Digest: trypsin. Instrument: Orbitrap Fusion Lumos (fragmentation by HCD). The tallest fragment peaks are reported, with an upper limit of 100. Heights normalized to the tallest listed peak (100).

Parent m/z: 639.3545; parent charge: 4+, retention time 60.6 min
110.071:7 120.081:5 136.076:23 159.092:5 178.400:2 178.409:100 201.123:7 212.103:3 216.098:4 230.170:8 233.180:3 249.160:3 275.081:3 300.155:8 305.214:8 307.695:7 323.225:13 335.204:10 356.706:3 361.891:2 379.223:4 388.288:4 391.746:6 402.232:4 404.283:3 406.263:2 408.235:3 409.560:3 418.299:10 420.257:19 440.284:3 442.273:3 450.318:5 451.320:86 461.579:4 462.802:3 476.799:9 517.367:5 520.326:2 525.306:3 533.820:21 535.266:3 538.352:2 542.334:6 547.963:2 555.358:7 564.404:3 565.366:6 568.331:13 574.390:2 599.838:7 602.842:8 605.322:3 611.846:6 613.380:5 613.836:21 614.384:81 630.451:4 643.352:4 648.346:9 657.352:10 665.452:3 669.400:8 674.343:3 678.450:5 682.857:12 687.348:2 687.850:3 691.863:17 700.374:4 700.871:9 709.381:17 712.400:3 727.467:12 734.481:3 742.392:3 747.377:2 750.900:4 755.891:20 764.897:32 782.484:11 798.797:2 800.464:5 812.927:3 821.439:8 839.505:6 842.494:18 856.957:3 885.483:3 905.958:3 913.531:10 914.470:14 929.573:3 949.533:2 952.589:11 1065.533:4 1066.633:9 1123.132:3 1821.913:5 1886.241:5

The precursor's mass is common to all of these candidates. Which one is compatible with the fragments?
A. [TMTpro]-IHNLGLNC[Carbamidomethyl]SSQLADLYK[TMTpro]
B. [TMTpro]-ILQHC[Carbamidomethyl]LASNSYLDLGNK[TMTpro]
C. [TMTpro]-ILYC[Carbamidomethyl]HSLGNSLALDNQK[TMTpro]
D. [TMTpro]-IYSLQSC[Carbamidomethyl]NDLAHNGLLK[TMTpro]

Answer: A
The b and y ion matches total 25 for A, 3 for B, 2 for C and 3 for D.

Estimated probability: 99%
Assignments:
imm H 110.071
imm Y 136.076
int. SQ 216.098
int. NC[Carbamidomethyl] 275.081
int. LAD 300.155
tag ion 305.214
y2++ 307.695
b3++ 335.204
b4++ 391.746
b1 418.299
b5++ 420.257
y1 451.320
b6++ 476.799
b7-NH3++ 525.306
b7++ 533.820
b2 555.358
b8-NH3++ 605.322
b8++ 613.836
y2 614.384
b9-H2O++ 648.346
b9++ 657.352
b3 669.400
b10-H2O++ 691.863
b10++ 700.871
y3 727.467
b11-H2O++ 755.891
b11++ 764.897
b4 782.484
b12-NH3++ 812.927
b12++ 821.439
b5 839.505
y4 842.494
b13++ 856.957
b14-NH3++ 905.958
y5 913.531
b14++ 914.470
b6 952.589
b7 1066.633